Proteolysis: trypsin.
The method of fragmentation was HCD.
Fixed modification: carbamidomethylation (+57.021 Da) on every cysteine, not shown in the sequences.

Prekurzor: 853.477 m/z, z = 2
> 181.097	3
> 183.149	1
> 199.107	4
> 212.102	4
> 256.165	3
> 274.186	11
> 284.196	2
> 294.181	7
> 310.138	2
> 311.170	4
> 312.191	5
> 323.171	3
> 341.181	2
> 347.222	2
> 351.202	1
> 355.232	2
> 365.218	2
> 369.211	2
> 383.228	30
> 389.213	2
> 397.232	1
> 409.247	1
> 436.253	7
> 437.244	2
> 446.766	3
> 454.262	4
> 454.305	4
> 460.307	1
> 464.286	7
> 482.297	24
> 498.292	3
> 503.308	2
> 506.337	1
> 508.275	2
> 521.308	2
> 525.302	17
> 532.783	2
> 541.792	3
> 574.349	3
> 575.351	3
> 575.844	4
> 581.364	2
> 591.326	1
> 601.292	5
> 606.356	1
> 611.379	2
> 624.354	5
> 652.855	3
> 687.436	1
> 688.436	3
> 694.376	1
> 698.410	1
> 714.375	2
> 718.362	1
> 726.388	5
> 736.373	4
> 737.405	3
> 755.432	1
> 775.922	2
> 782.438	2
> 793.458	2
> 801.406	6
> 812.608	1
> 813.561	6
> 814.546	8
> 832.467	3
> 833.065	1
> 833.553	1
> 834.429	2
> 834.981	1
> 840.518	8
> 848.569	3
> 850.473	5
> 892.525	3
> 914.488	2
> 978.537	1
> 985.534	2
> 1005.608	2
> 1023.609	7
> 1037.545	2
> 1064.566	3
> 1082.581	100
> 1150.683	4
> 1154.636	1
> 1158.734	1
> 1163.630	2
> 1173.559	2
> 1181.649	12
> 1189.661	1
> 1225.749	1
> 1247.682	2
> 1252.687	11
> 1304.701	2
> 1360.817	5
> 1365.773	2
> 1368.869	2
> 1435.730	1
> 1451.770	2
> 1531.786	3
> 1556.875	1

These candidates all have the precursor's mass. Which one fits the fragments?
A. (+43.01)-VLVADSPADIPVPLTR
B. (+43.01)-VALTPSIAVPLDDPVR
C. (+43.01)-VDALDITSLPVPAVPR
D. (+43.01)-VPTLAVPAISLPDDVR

D. How many b and y ions match? 3 for A, 7 for B, 2 for C and 17 for D.

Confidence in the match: 0.99
Explained peaks: PT-H2O internal (181.097), PT internal (199.107), y2 (274.186), LAV internal (284.196), PTL-H2O internal (294.181), PTL internal (312.191), b3-H2O (323.171), b3 (341.181), PAIS internal (369.211), PTLA internal (383.228), y3 (389.213), b4-H2O (436.253), b4 (454.262), PTLAV internal (482.297), b5 (525.302), y10 2+ (541.792), y11 2+ (591.326), y5 (601.292), b6-H2O (606.356), y6 (714.375), y15 2+ (782.438), y7 (801.406), y8 (914.488), y9 (985.534), y10-H2O (1064.566), y10 (1082.581), y11-H2O (1163.630), y11 (1181.649), y12 (1252.687), y13 (1365.773)